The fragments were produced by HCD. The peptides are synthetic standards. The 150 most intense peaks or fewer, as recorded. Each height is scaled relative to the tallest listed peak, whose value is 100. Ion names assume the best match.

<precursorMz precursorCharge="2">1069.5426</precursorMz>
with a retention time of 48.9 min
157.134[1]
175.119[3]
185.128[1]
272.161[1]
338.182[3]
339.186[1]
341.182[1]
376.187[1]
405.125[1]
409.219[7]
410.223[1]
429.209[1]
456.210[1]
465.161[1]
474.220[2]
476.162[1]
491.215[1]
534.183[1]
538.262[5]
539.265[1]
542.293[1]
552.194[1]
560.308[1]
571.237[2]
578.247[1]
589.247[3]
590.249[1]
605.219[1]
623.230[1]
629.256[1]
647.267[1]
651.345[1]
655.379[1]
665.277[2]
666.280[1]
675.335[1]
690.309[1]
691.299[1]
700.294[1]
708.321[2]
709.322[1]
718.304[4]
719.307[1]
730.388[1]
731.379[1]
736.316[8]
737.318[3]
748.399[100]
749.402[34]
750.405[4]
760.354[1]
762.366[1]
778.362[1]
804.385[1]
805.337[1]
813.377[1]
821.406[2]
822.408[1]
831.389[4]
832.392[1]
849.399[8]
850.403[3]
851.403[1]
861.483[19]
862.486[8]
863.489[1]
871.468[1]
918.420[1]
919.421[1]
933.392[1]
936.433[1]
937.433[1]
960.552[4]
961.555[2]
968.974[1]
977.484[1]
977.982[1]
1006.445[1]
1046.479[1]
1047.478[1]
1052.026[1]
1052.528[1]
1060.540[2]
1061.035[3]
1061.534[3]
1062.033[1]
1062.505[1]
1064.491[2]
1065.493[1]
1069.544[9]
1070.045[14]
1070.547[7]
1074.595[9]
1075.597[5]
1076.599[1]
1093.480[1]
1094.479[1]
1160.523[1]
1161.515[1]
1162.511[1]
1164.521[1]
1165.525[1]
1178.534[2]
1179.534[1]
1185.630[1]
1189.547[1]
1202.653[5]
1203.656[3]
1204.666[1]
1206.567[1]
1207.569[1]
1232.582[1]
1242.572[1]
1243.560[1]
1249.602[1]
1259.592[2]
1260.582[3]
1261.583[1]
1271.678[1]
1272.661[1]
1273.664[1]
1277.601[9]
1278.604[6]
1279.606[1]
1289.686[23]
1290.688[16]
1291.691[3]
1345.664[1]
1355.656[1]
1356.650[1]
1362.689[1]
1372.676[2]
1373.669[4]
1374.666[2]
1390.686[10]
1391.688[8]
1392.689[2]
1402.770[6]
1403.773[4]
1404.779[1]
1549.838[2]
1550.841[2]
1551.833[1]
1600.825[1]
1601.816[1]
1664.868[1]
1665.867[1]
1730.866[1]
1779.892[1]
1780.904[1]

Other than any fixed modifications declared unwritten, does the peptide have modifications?
None.

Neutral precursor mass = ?
Taking the proton mass 1.00728 off the m/z and then multiplying by 2 gives 2137.071 Da.

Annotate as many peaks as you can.
y1 +R 175.119; y2 +Y 338.182; y3 +A 409.219; y4 +E 538.262; y5 +L 651.345; y6 +P 748.399; y7 +I 861.483; y8 +V 960.552; y9 +N 1074.595; y10 +Q 1202.653; y11 +S 1289.686; y12 +I 1402.770; y13 +F 1549.838; y14 +D 1664.868; y15 +D 1779.892; y17²⁺ +SS 977.484; b2 +LA 185.128; b3 +S 272.161; b5 +SD 474.220; b6 +D 589.247; b7 +F 736.316; b8 +I 849.399; b9 +S 936.433; b10 +Q 1064.491; b11 +N 1178.534; b12 +V 1277.601; b13 +I 1390.686; b15 +PL 1600.825; y6-H2O 730.388; y6-NH3 731.379; y10-NH3 1185.630; y11-H2O 1271.678; y11-NH3 1272.661; y17-NH3²⁺ 968.974; b4-H2O 341.182; b5-H2O 456.210; b6-H2O 571.237; b7-H2O 718.304; b8-H2O 831.389; b9-H2O 918.420; b10-H2O 1046.479; b11-H2O 1160.523; b11-NH3 1161.515; b12-H2O 1259.592; b12-NH3 1260.582; b13-H2O 1372.676; b13-NH3 1373.669; a2 157.134; a7 708.321; a8 821.406; a12 1249.602; a13 1362.689; p-H2O²⁺ 1060.540; p-NH3²⁺ 1061.035; p²⁺ 1069.544; internal DFI 376.187; internal SSDD 405.125; internal SQNV 429.209; internal SDDF 465.161; internal DDFI 491.215; y2 M+1 339.186; y3 M+1 410.223; y4 M+1 539.265; b6 M+1 590.249; a7 M+1 709.322; b7-H2O M+1 719.307; b7 M+1 737.318; y6 M+1 749.402; y6 M+2 750.405; a8 M+1 822.408; b8-H2O M+1 832.392; b8 M+1 850.403; b8 M+2 851.403; y7 M+1 862.486; y7 M+2 863.489; b9-H2O M+1 919.421; b9 M+1 937.433; y8 M+1 961.555; y17²⁺ M+1 977.982; b10-H2O M+1 1047.478; p-NH3²⁺ M+1 1061.534; p-NH3²⁺ M+2 1062.033; b10 M+1 1065.493; p²⁺ M+1 1070.045; p²⁺ M+2 1070.547; y9 M+1 1075.597; y9 M+2 1076.599; b11-NH3 M+1 1162.511; b11 M+1 1179.534; y10 M+1 1203.656; y10 M+2 1204.666; b12-NH3 M+1 1261.583; y11-NH3 M+1 1273.664; b12 M+1 1278.604; b12 M+2 1279.606; y11 M+1 1290.688; y11 M+2 1291.691; b13-NH3 M+1 1374.666; b13 M+1 1391.688; b13 M+2 1392.689; y12 M+1 1403.773; y12 M+2 1404.779; y13 M+1 1550.841; y13 M+2 1551.833; b15 M+1 1601.816; y14 M+1 1665.867; y15 M+1 1780.904

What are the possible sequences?
LASSDDFISQNVIPLEAYR (prob. 0.99)

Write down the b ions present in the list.
b2, b3, b5, b6, b7, b8, b9, b10, b11, b12, b13 and b15.

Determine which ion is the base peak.
m/z 748.399 represents y6, namely the last 6 residues (PLEAYR), charge 1+.

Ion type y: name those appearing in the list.
y1, y2, y3, y4, y5, y6, y7, y8, y9, y10, y11, y12, y13, y14, y15 and y17.